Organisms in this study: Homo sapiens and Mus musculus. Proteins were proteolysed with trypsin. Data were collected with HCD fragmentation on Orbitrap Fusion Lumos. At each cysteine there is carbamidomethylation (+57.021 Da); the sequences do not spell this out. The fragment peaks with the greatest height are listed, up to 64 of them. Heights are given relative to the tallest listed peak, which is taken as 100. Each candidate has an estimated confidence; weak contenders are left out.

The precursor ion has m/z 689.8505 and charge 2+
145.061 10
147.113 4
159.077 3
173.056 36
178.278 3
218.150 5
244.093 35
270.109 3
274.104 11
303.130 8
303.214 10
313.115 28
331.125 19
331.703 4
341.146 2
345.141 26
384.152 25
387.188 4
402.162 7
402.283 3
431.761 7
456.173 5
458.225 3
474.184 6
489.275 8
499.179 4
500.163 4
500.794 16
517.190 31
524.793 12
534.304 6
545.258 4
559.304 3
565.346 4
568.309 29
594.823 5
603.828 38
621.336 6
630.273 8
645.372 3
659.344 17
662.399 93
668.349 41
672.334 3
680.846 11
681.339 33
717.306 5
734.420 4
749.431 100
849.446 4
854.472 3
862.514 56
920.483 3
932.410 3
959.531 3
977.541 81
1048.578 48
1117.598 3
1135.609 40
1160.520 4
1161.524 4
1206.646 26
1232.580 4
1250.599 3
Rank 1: [Carbamyl]-EASADLSPYVRK (highly likely)
PTMs: carbamylation on the N-terminus | Elemental formula: C59H95N17O21 | Calculated monoisotopic mass: 1377.6888 Da | Cleavages seen: 11 of 11 | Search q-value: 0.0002 | Residues the ladder does not order: none
Fragment annotation:
| m/z | ion |
|---|---|
| 749.431 | y6 |
| 662.399 | y5 |
| 977.541 | y8 |
| 862.514 | y7 |
| 1048.578 | y9 |
| 1135.609 | y10 |
| 603.828 | y11 2+ |
| 173.056 | b1 |
| 244.093 | b2 |
| 681.339 | prec-NH3 2+ |
| 517.190 | b5 |
| 568.309 | y10 2+ |
| 313.115 | b3-H2O |
| 345.141 | internal ASAD |
| 1206.646 | y11 |
| 384.152 | b4-H2O |
| 331.125 | b3 |
| 524.793 | y9 2+ |
| 680.846 | prec-H2O 2+ |
| 274.104 | internal SAD |
| 303.214 | y2 |
| 145.061 | a1 |
| 303.130 | a3 |
| 489.275 | y8 2+ |
| 630.273 | b6 |
| 402.162 | b4 |
| 431.761 | y7 2+ |
| 594.823 | y11-H2O 2+ |
| 717.306 | b7 |
| 499.179 | b5-H2O |
| 387.188 | internal SADL |
| 147.113 | y1 |
| 565.346 | y4 |
| 159.077 | internal AS |
| 645.372 | y5-NH3 |
| 402.283 | y3 |
| 559.304 | y10-H2O 2+ |
| 1117.598 | y10-H2O |
| 959.531 | y8-H2O |